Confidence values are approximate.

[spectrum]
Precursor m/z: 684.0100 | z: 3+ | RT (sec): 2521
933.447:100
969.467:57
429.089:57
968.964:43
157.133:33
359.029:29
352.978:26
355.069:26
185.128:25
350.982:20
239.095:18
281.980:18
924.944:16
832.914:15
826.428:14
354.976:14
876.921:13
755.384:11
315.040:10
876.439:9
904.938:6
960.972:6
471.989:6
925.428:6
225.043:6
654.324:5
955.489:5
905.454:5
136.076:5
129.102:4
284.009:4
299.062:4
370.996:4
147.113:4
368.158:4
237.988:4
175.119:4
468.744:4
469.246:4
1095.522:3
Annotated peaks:
- a2, 157.133
- y1, 175.119
- b2, 185.128
- y8-H2O++, 468.744
- y8-H2O++ M+1, 469.246
- y5, 654.324
- y6, 755.384
- y7, 826.428
- y15++, 832.914
- y16++, 876.439
- y17++, 904.938
- y18-NH3++, 924.944
- y18++, 933.447
- y19++, 968.964
- y19++ M+1, 969.467
Proposed peptide: LAGGSGSRPSPEQATANFFR - 0.90
Monoisotopic mass: 2049.0028 Da; Precursor error: +2.6 ppm; Share of listed intensity explained: 54%; Backbone bonds with an ion: 9 of 19; Organism: Homo sapiens; Neutral mass: 2049.008 Da

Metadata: Sampled organism(s): Homo sapiens. The method of fragmentation was HCD.